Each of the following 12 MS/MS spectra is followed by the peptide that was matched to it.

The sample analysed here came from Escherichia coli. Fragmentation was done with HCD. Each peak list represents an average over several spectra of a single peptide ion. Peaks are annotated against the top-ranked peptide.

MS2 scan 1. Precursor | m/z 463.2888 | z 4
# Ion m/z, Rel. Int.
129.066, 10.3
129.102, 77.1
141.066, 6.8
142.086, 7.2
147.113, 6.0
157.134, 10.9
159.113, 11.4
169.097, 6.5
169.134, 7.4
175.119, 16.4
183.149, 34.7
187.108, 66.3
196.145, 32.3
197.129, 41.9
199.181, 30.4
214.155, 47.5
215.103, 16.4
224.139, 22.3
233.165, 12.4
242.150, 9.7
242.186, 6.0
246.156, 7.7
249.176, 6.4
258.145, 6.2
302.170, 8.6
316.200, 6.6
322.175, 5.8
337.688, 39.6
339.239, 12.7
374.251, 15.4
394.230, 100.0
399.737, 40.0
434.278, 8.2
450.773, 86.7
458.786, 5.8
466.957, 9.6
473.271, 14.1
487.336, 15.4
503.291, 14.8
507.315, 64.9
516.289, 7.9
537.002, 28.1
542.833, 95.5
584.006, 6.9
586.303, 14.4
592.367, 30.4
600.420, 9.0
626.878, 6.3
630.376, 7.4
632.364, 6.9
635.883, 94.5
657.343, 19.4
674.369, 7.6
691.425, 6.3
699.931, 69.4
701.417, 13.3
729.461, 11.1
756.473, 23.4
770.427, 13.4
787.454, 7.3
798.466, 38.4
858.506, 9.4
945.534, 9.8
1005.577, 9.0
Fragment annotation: 175.119: y1 +R; 302.170: y6²⁺; 674.369: y7 +A; 337.688: y7²⁺; 787.454: y8 +L; 394.230: y8²⁺; 450.773: y9²⁺ +I; 507.315: y10²⁺ +L; 542.833: y11²⁺ +A; 592.367: y12²⁺ +V; 635.883: y13²⁺ +S; 699.931: y14²⁺ +K; 466.957: y14³⁺; 756.473: y15²⁺ +L; 537.002: y16³⁺ +P; 242.150: b2 +QL; 586.303: y6-NH3; 657.343: y7-NH3; 770.427: y8-NH3; 626.878: y13-H2O²⁺; 224.139: b2-H2O; 322.175: b3-NH3; 434.278: b4-H2O; 214.155: a2; 458.786: prec-H2O⁴⁺; 129.066: internal AG; 159.113: internal SV-CO; 169.097: internal SV-H2O; 187.108: internal SV; 242.186: internal LK; 258.145: internal SVA; 339.239: internal PLK
Peptide matches:
  QLPLKSVALILAGGRGTR, probability 99%

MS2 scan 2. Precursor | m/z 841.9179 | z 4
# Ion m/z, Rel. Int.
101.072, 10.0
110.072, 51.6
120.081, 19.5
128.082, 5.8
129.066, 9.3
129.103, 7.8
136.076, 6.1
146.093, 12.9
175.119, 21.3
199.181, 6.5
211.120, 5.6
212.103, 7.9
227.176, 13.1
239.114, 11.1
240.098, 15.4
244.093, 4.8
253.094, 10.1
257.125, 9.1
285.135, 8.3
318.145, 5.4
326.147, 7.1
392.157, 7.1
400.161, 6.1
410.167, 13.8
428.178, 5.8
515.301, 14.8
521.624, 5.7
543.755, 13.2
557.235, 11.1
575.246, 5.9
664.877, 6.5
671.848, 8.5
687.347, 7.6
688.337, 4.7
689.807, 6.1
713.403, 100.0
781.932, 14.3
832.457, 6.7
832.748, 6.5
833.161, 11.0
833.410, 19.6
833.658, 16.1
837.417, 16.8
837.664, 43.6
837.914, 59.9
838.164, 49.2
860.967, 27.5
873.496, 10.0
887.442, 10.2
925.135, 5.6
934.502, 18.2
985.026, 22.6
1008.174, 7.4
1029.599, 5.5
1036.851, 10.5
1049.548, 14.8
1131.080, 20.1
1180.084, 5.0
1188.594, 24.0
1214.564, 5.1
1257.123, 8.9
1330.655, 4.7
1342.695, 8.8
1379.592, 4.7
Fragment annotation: 175.119: y1 +R; 873.496: y8; 1029.599: y9 +R; 515.301: y9²⁺; 664.877: y12²⁺ +ALD; 713.403: y13²⁺ +P; 781.932: y14²⁺ +H; 521.624: y14³⁺; 832.457: y15²⁺ +T; 860.967: y16²⁺ +G; 934.502: y17²⁺ +F; 985.026: y18²⁺ +T; 1049.548: y19²⁺ +E; 1131.080: y20²⁺ +Y; 1188.594: y21²⁺ +D; 1257.123: y22²⁺ +H; 925.135: y24³⁺ +LF; 1036.851: y27³⁺ +STF; 257.125: b2 +QQ; 1180.084: y21-NH3²⁺; 239.114: b2-H2O; 240.098: b2-NH3; 326.147: b3-H2O; 428.178: b4-NH3; 575.246: b5-NH3; 687.347: b6-H2O; 688.337: b6-NH3; 543.755: b9-H2O²⁺; 1379.592: b11-NH3; 689.807: b11-H2O²⁺; 101.072: a1; 837.417: prec-H2O⁴⁺; 837.664: prec-NH3⁴⁺; 253.094: internal HD; 285.135: internal FH; 400.161: internal FHD; 110.072: imm(H); 120.081: imm(F); 136.076: imm(Y); 837.914: prec-NH3⁴⁺ 13C; 838.164: prec-NH3⁴⁺ 13C2
Peptide matches:
  QQSTFLFHDYETFGTHPALDRPAQFAAIR, probability 99%

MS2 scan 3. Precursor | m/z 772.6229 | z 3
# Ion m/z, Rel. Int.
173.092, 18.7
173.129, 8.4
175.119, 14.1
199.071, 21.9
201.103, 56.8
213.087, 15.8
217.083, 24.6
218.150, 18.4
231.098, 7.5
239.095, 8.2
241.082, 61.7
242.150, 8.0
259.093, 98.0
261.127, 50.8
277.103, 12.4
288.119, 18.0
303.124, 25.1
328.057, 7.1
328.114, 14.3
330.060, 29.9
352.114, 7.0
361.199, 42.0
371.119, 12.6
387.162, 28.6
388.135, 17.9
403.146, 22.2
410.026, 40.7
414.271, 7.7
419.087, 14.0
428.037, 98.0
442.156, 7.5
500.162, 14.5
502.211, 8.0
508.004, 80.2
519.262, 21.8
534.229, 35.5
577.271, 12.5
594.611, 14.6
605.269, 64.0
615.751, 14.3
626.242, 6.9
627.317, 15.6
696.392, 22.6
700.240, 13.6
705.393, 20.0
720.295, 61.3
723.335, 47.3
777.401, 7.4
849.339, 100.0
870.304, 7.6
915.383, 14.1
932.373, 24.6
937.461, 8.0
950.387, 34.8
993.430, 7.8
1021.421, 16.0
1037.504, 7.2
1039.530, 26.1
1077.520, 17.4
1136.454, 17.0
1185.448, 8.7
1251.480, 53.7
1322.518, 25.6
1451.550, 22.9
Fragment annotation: 277.103: y2 +EE; 387.162: b3 +RDD; 534.229: b4 +F; 605.269: b5 +A; 720.295: b6 +N[+0.9840]; 849.339: b7 +E; 950.387: b8 +T; 1021.421: b9 +A; 1136.454: b10 +D; 1251.480: b11 +D; 626.242: b11²⁺; 1322.518: b12 +A; 1451.550: b13 +E; 259.093: y2-H2O; 388.135: y3-H2O; 932.373: b8-H2O; 502.211: b9-H2O²⁺; 577.271: a5; 993.430: a9; 288.119: internal TAD; 403.146: internal TADD
Peptide matches:
  RDDFAN[+0.9840]ETADDAEAGDSEEEE, probability 99%

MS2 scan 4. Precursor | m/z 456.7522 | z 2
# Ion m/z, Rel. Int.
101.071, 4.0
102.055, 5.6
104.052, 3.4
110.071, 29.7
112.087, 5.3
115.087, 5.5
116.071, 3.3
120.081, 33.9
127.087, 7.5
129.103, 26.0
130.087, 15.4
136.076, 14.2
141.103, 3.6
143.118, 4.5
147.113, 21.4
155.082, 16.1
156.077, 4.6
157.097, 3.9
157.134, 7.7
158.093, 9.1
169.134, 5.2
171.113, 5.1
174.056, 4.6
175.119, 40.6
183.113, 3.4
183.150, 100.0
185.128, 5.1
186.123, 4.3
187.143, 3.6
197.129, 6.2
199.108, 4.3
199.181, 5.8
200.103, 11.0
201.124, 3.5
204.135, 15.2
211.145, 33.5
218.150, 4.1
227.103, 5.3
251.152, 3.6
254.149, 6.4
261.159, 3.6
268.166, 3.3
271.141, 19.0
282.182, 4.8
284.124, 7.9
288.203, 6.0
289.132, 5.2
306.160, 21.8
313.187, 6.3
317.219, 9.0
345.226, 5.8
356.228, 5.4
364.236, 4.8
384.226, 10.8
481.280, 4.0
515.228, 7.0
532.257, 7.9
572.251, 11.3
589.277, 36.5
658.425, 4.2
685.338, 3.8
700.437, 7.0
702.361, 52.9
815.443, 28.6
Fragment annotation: 175.119: y1 +R; 306.160: y2 +M; 532.257: y4 +PE; 589.277: y5 +G; 702.361: y6 +L; 815.443: y7 +L; 211.145: b2 +PL; 158.093: y1-NH3; 289.132: y2-NH3; 515.228: y4-NH3; 572.251: y5-NH3; 685.338: y6-NH3; 183.150: a2; 127.087: internal GP-CO; 143.118: internal LG-CO; 155.082: internal GP; 171.113: internal LG; 199.108: internal PE-CO; 227.103: internal PE; 268.166: internal LGP; 284.124: internal GPE; 102.055: imm(E); 104.052: imm(M); 112.087: imm(R-NH3)
Peptide matches:
  PLLGPEMR, probability 99%

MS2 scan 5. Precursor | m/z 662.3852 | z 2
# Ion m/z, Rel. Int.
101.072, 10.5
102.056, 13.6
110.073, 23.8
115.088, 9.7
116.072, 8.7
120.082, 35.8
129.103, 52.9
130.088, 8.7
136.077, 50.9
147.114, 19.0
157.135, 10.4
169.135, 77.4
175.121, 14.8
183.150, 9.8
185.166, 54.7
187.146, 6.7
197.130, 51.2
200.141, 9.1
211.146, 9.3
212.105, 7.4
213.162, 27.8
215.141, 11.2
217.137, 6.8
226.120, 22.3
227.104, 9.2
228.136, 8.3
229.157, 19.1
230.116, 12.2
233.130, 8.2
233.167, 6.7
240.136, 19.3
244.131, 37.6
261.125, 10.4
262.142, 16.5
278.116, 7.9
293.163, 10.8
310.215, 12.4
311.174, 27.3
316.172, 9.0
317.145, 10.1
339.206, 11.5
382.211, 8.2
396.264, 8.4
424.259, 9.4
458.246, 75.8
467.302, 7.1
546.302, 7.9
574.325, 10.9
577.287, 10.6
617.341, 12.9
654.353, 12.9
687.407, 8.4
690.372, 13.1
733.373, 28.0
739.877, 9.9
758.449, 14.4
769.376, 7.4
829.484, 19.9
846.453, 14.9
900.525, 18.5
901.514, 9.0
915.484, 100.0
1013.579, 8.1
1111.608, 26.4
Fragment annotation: 147.114: y1 +K; 574.325: y5; 687.407: y6 +L; 758.449: y7 +A; 829.484: y8 +A; 900.525: y9 +A; 240.136: b2 +Q[-17.0265]K; 311.174: b3 +A; 424.259: b4 +L; 129.103: y1-H2O; 130.088: y1-NH3; 293.163: b3-H2O; 396.264: a4; 101.072: imm(Q); 102.056: imm(E); 901.514: y9 13C
Peptide matches:
  Q[-17.0265]KALAAALGQIEK, probability 90%

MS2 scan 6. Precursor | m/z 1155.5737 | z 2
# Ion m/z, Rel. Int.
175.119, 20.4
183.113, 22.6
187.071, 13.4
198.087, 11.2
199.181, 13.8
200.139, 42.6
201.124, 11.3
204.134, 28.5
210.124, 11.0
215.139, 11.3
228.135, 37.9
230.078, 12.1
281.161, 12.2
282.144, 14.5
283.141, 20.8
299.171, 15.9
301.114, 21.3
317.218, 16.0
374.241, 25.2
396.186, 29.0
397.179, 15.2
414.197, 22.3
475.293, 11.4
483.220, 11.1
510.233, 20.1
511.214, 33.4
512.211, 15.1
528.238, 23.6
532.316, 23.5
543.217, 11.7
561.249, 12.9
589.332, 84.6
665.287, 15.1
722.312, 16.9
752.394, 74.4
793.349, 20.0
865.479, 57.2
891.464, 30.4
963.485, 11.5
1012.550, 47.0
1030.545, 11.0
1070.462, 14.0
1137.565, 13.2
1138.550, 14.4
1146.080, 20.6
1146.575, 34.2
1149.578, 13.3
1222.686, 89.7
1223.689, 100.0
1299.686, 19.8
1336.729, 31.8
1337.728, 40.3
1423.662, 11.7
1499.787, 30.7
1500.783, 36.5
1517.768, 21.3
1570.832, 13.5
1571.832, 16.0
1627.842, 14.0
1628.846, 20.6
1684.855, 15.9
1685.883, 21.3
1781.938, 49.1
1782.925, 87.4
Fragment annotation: 204.134: y2 +GK; 317.218: y3 +L; 374.241: y4 +G; 475.293: y5 +T; 532.316: y6 +G; 589.332: y7 +G; 752.394: y8 +Y; 865.479: y9 +L; 1012.550: y10 +F; 1222.686: y12 +PL; 1337.728: y13 +N[+0.9840]; 1500.783: y14 +Y; 1571.832: y15 +A; 1628.846: y16 +G; 1685.883: y17 +G; 1782.925: y18 +P; 228.135: b2 +QV; 299.171: b3 +A; 414.197: b4 +D; 528.238: b5 +N; 210.124: b2-H2O; 281.161: b3-H2O; 282.144: b3-NH3; 396.186: b4-H2O; 397.179: b4-NH3; 510.233: b5-H2O; 511.214: b5-NH3; 665.287: b7-NH3; 722.312: b8-NH3; 793.349: b9-NH3; 1070.462: b11-H2O; 200.139: a2; 1146.575: prec-H2O²⁺; 187.071: internal AD; 230.078: internal DN; 283.141: internal PGGA; 301.114: internal ADN; 512.211: b5-NH3 13C; 1223.689: y12 13C
Peptide matches:
  QVADNPGGAYN[+0.9840]PLFLYGGTGLGK, probability 90%
  QVADN[+0.9840]PGGAYNPLFLYGGTGLGK, probability 10%

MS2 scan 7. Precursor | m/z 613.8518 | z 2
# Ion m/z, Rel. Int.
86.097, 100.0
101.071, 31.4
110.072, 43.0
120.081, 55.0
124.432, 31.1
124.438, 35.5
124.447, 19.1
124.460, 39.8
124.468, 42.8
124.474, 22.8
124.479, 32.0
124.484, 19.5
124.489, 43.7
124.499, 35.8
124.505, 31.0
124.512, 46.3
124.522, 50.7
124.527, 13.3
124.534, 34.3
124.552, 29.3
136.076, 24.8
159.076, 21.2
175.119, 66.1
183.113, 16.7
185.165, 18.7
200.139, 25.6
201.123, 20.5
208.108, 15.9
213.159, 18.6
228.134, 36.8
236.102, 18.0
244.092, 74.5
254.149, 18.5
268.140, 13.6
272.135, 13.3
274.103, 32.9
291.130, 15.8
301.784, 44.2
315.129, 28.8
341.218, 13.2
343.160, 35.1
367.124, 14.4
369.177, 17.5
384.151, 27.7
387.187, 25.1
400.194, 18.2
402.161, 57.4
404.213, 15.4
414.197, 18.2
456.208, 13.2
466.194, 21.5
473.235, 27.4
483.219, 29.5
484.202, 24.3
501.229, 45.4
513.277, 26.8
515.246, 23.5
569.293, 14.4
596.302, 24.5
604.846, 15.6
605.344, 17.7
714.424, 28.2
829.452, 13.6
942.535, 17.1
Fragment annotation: 175.119: y1 +R; 714.424: y6; 829.452: y7 +D; 942.535: y8 +L; 513.277: b4; 268.140: b2-NH3; 101.071: a1; 604.846: prec-H2O²⁺; 605.344: prec-NH3²⁺; 86.097: imm(L/I)
Peptide matches:
  QRLDAINQLR, probability 90%

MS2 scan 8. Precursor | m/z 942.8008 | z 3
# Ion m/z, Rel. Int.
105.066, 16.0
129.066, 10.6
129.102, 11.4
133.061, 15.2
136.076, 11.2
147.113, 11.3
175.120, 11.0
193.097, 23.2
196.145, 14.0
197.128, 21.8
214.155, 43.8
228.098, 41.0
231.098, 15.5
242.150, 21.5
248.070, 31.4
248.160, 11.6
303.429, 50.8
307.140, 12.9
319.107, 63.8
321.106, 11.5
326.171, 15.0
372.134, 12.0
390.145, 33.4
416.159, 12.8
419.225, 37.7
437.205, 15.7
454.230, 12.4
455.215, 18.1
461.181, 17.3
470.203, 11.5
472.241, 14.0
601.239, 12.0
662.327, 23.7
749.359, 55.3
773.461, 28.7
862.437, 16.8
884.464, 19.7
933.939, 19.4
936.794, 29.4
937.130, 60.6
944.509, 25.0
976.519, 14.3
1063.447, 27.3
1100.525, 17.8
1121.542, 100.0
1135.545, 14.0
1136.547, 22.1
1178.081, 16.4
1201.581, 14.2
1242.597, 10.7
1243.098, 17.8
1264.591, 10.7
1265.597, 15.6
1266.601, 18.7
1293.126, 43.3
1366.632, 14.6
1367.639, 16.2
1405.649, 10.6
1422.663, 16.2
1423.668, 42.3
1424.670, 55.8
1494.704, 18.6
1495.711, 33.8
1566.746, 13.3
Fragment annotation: 175.120: y1 +R; 884.464: y8; 1201.581: y11 +TSE; 1121.542: y19²⁺; 1178.081: y20²⁺ +L; 1242.597: y21²⁺ +E; 1293.126: y22²⁺ +T; 242.150: b2 +QI; 472.241: b4 +TE; 326.171: b3-NH3; 454.230: b4-H2O; 455.215: b4-NH3; 214.155: a2; 936.794: prec-H2O³⁺; 937.130: prec-NH3³⁺; 136.076: imm(Y); 1243.098: y21²⁺ 13C
Peptide matches:
  QITELPENQRWMVTSEGAFSYLAR, probability 90%

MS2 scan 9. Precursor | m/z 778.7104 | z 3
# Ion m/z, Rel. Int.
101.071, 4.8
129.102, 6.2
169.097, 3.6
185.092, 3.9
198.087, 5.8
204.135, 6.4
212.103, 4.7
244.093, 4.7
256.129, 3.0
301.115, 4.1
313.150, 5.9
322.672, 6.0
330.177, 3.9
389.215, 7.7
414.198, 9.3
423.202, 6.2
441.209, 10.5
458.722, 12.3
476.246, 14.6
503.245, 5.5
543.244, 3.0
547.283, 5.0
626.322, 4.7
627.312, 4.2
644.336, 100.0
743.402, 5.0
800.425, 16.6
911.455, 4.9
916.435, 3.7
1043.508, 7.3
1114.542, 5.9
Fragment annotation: 204.135: y2 +GK; 389.215: y4 +GQ; 476.246: y5 +S; 547.283: y6 +A; 644.336: y7 +P; 322.672: y7²⁺; 743.402: y8 +V; 800.425: y9 +G; 1043.508: y11 +DQ; 1114.542: y12 +A; 129.102: y1-H2O; 626.322: y7-H2O; 627.312: y7-NH3; 911.455: y10-NH3; 212.103: b2-H2O; 313.150: b3-H2O; 441.209: b4-H2O; 543.244: b5-NH3; 916.435: b9-H2O; 101.071: a1; 169.097: internal PA; 244.093: internal DQ; 256.129: internal PAS; 301.115: internal DQG
Peptide matches:
  QTTQTTTTAAGSAADQGVPASGQGK, probability 90%

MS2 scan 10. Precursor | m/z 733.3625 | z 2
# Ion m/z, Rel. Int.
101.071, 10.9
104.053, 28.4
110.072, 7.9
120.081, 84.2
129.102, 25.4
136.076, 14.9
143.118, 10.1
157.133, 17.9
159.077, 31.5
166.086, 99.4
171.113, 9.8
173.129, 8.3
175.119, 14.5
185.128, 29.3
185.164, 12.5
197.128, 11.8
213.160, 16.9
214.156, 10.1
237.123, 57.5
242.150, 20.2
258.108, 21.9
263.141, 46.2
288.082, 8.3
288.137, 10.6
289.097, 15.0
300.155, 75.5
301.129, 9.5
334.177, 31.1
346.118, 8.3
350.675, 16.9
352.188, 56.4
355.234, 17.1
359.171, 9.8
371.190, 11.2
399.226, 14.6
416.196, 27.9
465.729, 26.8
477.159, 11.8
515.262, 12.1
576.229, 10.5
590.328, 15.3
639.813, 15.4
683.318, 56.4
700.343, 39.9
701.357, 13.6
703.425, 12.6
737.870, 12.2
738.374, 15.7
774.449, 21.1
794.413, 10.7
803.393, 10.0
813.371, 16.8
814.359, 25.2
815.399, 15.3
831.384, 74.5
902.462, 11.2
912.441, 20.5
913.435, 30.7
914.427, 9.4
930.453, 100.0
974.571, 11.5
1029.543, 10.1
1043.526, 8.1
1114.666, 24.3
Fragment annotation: 166.086: y1 +F; 237.123: y2 +A; 242.150: b2 +QL; 355.234: b3 +L; 515.262: b4 +C[+57.0215]; 700.343: b6 +QG; 831.384: b7 +M; 930.453: b8 +V; 683.318: b6-NH3; 813.371: b7-H2O; 814.359: b7-NH3; 912.441: b8-H2O; 913.435: b8-NH3; 101.071: a1; 214.156: a2; 803.393: a7; 902.462: a8; 157.133: internal LA-CO; 185.128: internal LA; 185.164: internal VL-CO; 213.160: internal VL; 258.108: internal ADA; 288.137: internal GMV; 289.097: internal C[+57.0215]Q; 300.155: internal LAD; 346.118: internal C[+57.0215]QG; 371.190: internal LADA; 399.226: internal VLAD; 416.196: internal QGMV; 477.159: internal C[+57.0215]QGM; 104.053: imm(M); 120.081: imm(F); 701.357: b6 13C; 914.427: b8-NH3 13C
Peptide matches:
  QLLC[+57.0215]QGMVLADAF, probability 99%

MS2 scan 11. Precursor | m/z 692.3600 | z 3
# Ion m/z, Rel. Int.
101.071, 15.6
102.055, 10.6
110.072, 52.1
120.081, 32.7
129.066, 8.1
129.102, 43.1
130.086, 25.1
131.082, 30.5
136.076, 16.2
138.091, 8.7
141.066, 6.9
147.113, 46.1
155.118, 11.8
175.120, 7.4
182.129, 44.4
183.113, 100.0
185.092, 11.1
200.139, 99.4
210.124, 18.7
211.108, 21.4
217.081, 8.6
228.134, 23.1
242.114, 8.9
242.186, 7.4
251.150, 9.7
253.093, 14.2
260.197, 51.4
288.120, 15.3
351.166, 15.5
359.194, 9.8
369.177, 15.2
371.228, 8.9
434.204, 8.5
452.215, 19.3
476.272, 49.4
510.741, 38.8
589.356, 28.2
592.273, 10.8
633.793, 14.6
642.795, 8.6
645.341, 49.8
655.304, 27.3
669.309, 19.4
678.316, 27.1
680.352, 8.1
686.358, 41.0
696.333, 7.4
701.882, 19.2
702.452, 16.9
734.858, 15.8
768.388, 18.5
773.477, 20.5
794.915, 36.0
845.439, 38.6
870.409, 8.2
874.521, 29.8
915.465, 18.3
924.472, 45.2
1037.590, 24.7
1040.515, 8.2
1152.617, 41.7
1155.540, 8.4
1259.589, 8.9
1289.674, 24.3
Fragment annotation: 147.113: y1 +K; 260.197: y2 +L; 476.272: y4 +SE; 589.356: y5 +I; 773.477: y7 +AL; 874.521: y8 +T; 1037.590: y9 +Y; 1152.617: y10 +D; 1289.674: y11 +H; 645.341: y11²⁺; 701.882: y12²⁺ +I; 794.915: y14²⁺ +GE; 845.439: y15²⁺ +T; 924.472: y17²⁺ +GT; 228.134: b2 +QV; 129.102: y1-H2O; 130.086: y1-NH3; 242.186: y2-H2O; 371.228: y3-H2O; 915.465: y17-H2O²⁺; 210.124: b2-H2O; 211.108: b2-NH3; 369.177: b4-NH3; 655.304: b7-H2O; 768.388: b8-H2O; 510.741: b10-H2O²⁺; 592.273: b11-H2O²⁺; 642.795: b12-H2O²⁺; 678.316: b13-H2O²⁺; 734.858: b14-H2O²⁺; 101.071: a1; 200.139: a2; 686.358: prec-H2O³⁺; 217.081: internal SE; 251.150: internal IH; 253.093: internal HD; 288.120: internal TGE; 359.194: internal VGTT; 102.055: imm(E); 110.072: imm(H); 136.076: imm(Y)
Peptide matches:
  QVGTTGEIHDYTALISELK, probability 99%

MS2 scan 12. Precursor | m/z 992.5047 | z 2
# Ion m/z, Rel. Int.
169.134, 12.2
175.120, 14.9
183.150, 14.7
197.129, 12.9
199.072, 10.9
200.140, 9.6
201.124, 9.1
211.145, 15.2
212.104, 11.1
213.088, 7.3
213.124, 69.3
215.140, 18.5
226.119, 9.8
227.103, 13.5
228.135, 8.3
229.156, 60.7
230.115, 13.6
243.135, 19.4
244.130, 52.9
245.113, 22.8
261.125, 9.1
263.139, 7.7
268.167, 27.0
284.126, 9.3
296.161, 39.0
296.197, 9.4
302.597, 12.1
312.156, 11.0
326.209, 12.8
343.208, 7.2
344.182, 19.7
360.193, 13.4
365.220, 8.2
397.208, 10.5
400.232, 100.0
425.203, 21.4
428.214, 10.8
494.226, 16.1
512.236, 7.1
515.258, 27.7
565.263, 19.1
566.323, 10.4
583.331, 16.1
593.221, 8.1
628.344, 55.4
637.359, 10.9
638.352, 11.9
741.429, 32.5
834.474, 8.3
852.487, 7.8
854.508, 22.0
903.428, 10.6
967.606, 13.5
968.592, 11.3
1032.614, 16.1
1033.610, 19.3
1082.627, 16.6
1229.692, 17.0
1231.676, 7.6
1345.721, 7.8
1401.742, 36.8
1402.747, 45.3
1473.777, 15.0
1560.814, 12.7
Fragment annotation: 175.120: y1 +R; 343.208: y3 +PA; 400.232: y4 +G; 515.258: y5 +D; 628.344: y6 +L; 741.429: y7 +I; 854.508: y8 +L; 967.606: y9 +L; 1082.627: y10 +D; 1229.692: y11 +F; 1401.742: y13 +GD; 296.161: b3 +Q[-17.0265]AI; 425.203: b4 +E; 512.236: b5 +S; 494.226: b5-H2O; 565.263: b6-H2O; 268.167: a3; 397.208: a4; 226.119: internal GPA; 1402.747: y13 13C
Peptide matches:
  Q[-17.0265]AIESAGDFDLLILDGPAR, probability 99%